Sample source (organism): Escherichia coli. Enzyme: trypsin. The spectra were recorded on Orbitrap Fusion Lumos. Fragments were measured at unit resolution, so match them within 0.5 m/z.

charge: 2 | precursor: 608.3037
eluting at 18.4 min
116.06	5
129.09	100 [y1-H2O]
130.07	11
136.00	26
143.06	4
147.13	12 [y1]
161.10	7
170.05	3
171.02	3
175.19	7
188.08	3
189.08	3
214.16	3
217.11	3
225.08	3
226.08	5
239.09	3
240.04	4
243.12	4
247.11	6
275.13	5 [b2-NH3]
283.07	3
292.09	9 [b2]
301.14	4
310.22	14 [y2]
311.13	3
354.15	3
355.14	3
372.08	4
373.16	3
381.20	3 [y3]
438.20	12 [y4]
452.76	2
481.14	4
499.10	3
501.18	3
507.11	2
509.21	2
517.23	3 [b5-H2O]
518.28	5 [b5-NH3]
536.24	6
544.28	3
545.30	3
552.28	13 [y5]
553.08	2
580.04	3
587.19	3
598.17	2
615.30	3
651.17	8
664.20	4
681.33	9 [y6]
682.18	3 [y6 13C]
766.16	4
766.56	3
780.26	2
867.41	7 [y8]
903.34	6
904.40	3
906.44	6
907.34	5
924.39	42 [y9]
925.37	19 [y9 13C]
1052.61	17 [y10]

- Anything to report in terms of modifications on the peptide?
  No, nothing to report.

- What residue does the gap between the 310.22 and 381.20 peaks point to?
  The step is 70.98; alanine (A) has residue mass 71.04 and matches it.

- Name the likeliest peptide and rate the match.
  1. YKGSVENGAYK (very strong, 99%)

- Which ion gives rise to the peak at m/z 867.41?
  m/z 867.41, ion y8, the last 8 residues (SVENGAYK), charge 1+.

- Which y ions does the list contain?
  y1, y2, y3, y4, y5, y6, y8, y9 and y10.

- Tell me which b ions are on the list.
  b2.

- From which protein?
  Outer membrane protein A (ompA, P0A911), residues 84 to 94.